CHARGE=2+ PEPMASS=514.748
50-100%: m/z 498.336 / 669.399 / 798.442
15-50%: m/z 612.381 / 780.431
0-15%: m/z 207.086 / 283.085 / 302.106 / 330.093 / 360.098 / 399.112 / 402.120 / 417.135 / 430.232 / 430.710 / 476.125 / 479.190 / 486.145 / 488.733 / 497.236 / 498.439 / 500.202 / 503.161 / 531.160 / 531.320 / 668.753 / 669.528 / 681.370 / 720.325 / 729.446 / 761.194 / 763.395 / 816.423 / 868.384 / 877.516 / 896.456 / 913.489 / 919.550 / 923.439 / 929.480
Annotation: y4 at 498.336 | y5 at 612.381 | y6 at 669.399 | y7 at 798.442 | y8 at 913.489 | b3 at 360.098 | b5 at 531.160 | y7-H2O at 780.431 | y8-NH3 at 896.456 | b4-H2O at 399.112
Top hit: DDEGNPIIR
Match confidence: 0.99
Modified residues: none
Elemental formula: C42H69N13O17
Calculated mass: 1027.4934 Da
Share of listed intensity explained: 78%
From protein: Acyl-CoA desaturase (PDIGIT_LOCUS10246, A0A9W4UMW0)
Position in protein: 454-462
Measured neutral mass: 1027.481 Da
Residues the ladder does not order: P6-R9

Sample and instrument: The specimen is from Periconia digitata. Experimental condition: strain: Y3 (CNCM I-4278); material: mycelium. Protease for the digest: trypsin. Which instrument? timsTOF Pro.